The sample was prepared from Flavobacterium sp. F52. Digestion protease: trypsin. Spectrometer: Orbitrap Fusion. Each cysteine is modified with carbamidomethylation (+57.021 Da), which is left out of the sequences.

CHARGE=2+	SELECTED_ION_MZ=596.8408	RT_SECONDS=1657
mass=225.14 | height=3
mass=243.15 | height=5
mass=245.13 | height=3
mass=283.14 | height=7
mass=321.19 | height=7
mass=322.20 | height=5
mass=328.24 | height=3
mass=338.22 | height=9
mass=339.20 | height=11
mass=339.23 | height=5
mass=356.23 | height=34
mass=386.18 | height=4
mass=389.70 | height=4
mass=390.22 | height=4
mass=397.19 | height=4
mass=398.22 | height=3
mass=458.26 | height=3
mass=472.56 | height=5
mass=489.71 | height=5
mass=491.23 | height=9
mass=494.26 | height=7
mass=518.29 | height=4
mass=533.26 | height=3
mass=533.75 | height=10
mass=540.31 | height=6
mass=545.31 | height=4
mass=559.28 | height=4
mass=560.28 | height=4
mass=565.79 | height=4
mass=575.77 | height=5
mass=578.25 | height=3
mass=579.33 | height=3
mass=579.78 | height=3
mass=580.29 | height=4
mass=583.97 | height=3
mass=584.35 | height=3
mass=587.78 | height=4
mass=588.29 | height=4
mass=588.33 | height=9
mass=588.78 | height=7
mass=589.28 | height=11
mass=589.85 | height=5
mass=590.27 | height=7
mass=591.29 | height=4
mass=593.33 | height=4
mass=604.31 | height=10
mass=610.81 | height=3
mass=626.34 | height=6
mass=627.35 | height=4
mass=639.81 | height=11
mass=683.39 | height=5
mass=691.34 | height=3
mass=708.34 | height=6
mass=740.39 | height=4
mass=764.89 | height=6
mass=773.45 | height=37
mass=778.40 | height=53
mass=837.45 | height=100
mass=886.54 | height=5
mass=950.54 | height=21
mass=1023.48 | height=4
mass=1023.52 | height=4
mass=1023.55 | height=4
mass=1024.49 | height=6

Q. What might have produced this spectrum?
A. NKLPFVM(ox)ISK (confidence 85%); NKIPFVM(ox)ISK (confidence 15%)
The sequence fits with Ile and with Leu.

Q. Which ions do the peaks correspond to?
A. b2-H2O (225.14), b2 (243.15), a3 (328.24), b3-H2O (338.22), b3-NH3 (339.20), b3 (356.23), int. PFVM(ox) (491.23), y4 (494.26), parent-NH3++ (588.33), y5 (593.33), int. PFVM(ox)I (604.31), int. PFVM(ox)IS (691.34), y6 (740.39), y7-CH4SO (773.45), y7 (837.45), y8-CH4SO (886.54), y8 (950.54)

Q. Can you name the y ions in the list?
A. y4, y5, y6, y7 and y8.

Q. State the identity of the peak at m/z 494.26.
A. At m/z 494.26 the ion is y4, which denotes the last 4 residues (MISK), charge 1+.

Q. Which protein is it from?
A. Acetyl-coenzyme A carboxylase carboxyl transferase subunit beta (accD, A0AAC9CY31, Flavobacterium anhuiense), residues 153 to 162 (not unique: other genes encoding it, 1).